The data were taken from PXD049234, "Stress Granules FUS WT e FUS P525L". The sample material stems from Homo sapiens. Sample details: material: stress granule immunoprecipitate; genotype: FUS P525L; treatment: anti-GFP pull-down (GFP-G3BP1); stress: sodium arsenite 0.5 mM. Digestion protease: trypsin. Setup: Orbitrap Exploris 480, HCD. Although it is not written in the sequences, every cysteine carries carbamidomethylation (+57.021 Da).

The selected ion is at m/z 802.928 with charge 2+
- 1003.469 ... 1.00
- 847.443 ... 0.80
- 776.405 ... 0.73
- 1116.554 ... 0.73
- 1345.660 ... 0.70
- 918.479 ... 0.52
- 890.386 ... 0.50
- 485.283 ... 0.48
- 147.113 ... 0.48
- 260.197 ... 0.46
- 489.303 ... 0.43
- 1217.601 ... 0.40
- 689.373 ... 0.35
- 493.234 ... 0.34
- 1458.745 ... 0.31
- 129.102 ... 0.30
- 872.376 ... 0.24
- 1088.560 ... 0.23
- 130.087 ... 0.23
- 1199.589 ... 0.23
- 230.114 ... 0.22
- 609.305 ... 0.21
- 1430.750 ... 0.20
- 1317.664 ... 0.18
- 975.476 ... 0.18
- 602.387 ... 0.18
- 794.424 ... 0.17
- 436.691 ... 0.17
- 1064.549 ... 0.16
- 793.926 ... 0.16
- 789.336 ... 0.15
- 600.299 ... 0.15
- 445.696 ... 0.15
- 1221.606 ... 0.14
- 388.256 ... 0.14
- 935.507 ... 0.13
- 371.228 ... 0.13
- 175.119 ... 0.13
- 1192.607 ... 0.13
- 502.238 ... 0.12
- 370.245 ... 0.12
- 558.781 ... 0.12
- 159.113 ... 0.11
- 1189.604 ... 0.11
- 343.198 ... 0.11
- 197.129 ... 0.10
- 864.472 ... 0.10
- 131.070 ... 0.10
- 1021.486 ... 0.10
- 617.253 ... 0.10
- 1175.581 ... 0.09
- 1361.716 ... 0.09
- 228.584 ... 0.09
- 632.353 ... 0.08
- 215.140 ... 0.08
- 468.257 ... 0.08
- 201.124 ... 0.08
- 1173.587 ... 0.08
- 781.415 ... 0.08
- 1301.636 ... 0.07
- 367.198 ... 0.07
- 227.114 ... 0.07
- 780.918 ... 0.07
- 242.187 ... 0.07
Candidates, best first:
* SRDEETATIITQLK	secure, 99%
Theoretical neutral mass: 1603.8417 Da
Bonds covered: 9 of 13
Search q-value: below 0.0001
Species: Homo sapiens
Residues whose order the peaks leave open: S1-R2, D3-E5, T6-A7
Peaks accounted for: 129.102 (y1-H2O); 130.087 (y1-NH3); 147.113 (y1); 197.129 (int(TI-H2O)); 215.140 (int(TI)); 227.114 (b2-NH3); 230.114 (int(TQ)); 242.187 (y2-H2O); 260.197 (y2); 343.198 (int(ITQ)); 370.245 (y3-H2O); 371.228 (y3-NH3); 388.256 (y3); 436.691 (b8-H2O^2+); 445.696 (b8^2+); 489.303 (y4); 493.234 (b9-H2O^2+); 502.238 (b9^2+); 558.781 (b10^2+); 600.299 (b11-H2O^2+); 602.387 (y5); 609.305 (b11^2+); 617.253 (b5); 789.336 (b7); 793.926 (p-H2O^2+); 794.424 (p-H2O^2+ 13C); 872.376 (b8-H2O); 890.386 (b8); 975.476 (a9); 1003.469 (b9); 1088.560 (a10); 1116.554 (b10); 1189.604 (a11); 1199.589 (b11-H2O); 1217.601 (b11); 1317.664 (a12); 1345.660 (b12); 1361.716 (y12); 1430.750 (a13); 1458.745 (b13)